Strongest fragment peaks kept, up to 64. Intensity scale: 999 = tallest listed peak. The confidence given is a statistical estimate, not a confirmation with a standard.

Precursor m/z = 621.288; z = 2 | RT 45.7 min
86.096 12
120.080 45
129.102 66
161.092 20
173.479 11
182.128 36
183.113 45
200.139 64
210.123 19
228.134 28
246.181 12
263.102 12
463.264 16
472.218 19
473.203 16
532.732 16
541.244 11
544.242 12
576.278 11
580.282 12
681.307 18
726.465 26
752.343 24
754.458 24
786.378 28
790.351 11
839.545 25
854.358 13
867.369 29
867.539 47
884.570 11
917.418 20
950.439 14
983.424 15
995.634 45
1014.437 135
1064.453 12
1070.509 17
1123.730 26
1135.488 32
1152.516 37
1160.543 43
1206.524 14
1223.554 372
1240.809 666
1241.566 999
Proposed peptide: QVFDAKNM[+15.9949]MAA
Estimated confidence: fair, 80%
Next best: QVFDAKNMM[+15.9949]AA - speculative, 20%
From protein: Tubulin beta chain (TUBB, P07437)
Protein positions: 292-302
Peak labels (top candidate):
161.092  y2 +AA
681.307  y6
752.343  y7 +A
867.369  y8 +D
1014.437  y9 +F
228.134  b2 +QV
950.439  b8
541.244  b9++ +M
1152.516  b10 +A
210.123  b2-H2O
472.218  b4-H2O
473.203  b4-NH3
544.242  b5-NH3
786.378  b7-NH3
1064.453  b9-NH3
532.732  b9-NH3++
1135.488  b10-NH3
200.139  a2
1241.566  parent
120.080  imm. F

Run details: The origin of the sample is Homo sapiens. The peptides were analyzed without enzymatic digestion. Instrument for these spectra: Orbitrap Fusion.